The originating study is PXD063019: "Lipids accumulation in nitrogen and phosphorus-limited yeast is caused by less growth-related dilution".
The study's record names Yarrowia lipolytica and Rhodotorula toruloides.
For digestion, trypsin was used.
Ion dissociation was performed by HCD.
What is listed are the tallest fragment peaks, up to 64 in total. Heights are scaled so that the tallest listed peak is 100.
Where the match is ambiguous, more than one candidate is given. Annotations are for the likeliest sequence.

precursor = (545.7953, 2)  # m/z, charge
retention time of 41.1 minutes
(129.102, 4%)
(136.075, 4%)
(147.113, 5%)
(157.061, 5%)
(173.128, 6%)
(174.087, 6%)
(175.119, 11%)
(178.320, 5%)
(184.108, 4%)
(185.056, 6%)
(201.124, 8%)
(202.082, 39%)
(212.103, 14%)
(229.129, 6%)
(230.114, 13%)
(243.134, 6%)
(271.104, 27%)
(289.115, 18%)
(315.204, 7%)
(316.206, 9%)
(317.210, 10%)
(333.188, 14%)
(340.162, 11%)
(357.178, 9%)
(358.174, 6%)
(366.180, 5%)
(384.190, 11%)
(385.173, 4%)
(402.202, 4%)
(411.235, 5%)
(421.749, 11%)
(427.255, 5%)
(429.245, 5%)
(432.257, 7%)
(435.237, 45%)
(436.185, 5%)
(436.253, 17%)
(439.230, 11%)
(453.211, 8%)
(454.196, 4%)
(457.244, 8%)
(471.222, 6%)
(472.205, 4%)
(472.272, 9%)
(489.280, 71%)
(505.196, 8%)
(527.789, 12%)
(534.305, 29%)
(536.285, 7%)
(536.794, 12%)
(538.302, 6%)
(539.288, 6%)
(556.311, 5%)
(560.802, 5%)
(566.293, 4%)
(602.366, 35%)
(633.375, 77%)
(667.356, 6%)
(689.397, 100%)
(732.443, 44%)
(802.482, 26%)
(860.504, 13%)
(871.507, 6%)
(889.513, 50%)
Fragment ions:
* 175.119 = y1
* 333.188 = y3
* 432.257 = y4
* 489.280 = y5
* 602.366 = y6
* 689.397 = y7
* 802.482 = y8
* 889.513 = y9
* 202.082 = b2
* 289.115 = b3
* 402.202 = b4
* 871.507 = y9-H2O
* 436.253 = y9-H2O^2
* 185.056 = b2-NH3
* 271.104 = b3-H2O
* 384.190 = b4-H2O
* 385.173 = b4-NH3
* 471.222 = b5-H2O
* 472.205 = b5-NH3
* 174.087 = a2
* 536.794 = parent-H2O^2
* 173.128 = SL-CO internal
* 201.124 = SL internal
Best match: SNSLSIGVASR
Estimated probability: 0.99
Other candidates: none in contention
Error: -1.6 ppm
Explained intensity: 51%
Measured neutral mass: 1089.576 Da
Stretches of unproven order: S1-N2, A9-S10
Probably co-isolated: AGTQVVVPYR, charge 2, m/z 545.31; its peaks: b3 230.114, b4 358.174, y3 435.237, b5 457.244, y4 534.305, b6 556.311, y5 633.375, y6 732.443, y7 860.504